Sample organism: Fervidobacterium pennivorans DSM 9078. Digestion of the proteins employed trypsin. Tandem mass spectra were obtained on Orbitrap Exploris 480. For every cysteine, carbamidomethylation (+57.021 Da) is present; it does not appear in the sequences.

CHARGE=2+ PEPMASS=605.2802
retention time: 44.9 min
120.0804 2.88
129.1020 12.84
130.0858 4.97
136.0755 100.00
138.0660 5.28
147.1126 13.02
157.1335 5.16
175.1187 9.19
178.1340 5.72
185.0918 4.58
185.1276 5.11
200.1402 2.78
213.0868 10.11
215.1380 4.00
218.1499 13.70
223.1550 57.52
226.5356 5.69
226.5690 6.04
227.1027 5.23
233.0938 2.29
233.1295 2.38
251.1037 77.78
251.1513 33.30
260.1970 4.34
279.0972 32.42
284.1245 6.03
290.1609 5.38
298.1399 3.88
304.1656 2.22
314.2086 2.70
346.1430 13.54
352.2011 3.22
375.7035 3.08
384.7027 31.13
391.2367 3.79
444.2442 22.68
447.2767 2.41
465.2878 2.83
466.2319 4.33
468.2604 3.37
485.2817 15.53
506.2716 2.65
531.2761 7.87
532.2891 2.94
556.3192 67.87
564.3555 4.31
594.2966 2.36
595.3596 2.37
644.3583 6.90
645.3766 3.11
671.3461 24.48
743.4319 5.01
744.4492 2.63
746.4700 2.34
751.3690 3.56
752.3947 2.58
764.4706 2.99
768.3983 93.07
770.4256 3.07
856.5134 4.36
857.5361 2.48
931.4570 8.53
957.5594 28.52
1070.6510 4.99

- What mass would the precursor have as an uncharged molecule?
  Taking the proton mass 1.00728 off the m/z and then multiplying by 2 gives 1208.546 Da.

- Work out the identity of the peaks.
  175.1187 is y1 +R, 485.2817 is y4 +PNV, 556.3192 is y5 +A, 671.3461 is y6 +D, 768.3983 is y7 +P, 384.7027 is y7++, 931.4570 is y8 +Y, 466.2319 is y8++, 279.0972 is b2 +DY, 468.2604 is y4-NH3, 751.3690 is y7-NH3, 251.1037 is a2, 185.0918 is internal-PD-CO, 213.0868 is internal-PD, 284.1245 is internal-PDA, 136.0755 is immonium Y

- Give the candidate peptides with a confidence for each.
    DYYPDAPNVR	almost certain

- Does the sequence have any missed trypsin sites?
  There are none.

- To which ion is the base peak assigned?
  The peak at m/z 136.0755 is immonium Y: the immonium ion of tyrosine.

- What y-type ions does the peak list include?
  y1, y4, y5, y6, y7 and y8.